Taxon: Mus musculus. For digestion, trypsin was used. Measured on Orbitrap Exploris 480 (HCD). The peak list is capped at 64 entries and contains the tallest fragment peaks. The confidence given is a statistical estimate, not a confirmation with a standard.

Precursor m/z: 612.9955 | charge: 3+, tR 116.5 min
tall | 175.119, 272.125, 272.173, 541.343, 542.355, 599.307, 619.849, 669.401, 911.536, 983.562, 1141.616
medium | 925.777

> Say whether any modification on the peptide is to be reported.
Negative.

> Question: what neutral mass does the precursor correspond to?
1835.965 Da, where the mass equals 3 times (m/z − 1.00728).

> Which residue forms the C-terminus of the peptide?
That is arginine (R).

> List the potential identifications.
  AAEVDLPTEELQGLVPR	0.99

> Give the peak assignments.
175.119 y1 | 272.125 b3 | 272.173 y2 | 541.343 y5 | 599.307 b6 | 619.849 y11^2 | 669.401 y6 | 911.536 y8 | 1141.616 y10